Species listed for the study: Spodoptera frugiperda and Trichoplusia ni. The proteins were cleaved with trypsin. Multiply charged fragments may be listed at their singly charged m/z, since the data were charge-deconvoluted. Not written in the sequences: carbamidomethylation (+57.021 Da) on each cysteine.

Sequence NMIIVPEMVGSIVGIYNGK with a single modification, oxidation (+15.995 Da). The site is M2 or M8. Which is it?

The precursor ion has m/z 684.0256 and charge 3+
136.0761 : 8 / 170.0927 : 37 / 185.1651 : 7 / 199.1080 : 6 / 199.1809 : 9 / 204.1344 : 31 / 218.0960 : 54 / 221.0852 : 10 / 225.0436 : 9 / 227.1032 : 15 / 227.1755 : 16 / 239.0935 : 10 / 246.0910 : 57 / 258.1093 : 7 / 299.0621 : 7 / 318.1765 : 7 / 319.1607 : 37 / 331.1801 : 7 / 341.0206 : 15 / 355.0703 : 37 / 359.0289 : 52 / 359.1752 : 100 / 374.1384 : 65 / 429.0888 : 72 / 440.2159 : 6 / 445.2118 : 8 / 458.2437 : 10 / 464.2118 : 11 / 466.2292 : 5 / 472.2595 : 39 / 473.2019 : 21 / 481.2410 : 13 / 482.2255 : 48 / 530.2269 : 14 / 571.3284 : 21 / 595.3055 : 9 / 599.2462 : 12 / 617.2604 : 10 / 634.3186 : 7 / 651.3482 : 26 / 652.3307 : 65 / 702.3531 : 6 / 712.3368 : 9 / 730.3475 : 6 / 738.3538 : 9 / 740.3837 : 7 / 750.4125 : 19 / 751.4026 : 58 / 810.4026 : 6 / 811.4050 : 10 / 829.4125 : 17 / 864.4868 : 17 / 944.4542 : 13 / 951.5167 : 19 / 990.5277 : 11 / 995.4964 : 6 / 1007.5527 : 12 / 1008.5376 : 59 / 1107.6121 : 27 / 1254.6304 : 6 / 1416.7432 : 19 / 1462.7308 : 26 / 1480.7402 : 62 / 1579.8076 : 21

Assigned site M8: NMIIVPEM(ox)VGSIVGIYNGK. The site that agrees with b(2) at 246.0910, b(3) at 359.1752 and b(4) at 472.2595 is M8 and not M2.

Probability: 99%
Explained peaks: 136.0761 imm. Y, 204.1344 y(2), 218.0960 a(2), 246.0910 b(2), 318.1765 y(3), 331.1801 a(3), 359.1752 b(3), 374.1384 int(PEM(ox)), 464.2118 y(4)-17, 472.2595 b(4), 481.2410 y(4), 530.2269 int(PEM(ox)VG), 571.3284 b(5), 617.2604 int(PEM(ox)VGS), 634.3186 y(6)-17, 651.3482 y(6), 740.3837 y(14)^2, 750.4125 y(7), 944.4542 b(8), 990.5277 y(10)-17, 1007.5527 y(10), 1462.7308 y(14)-17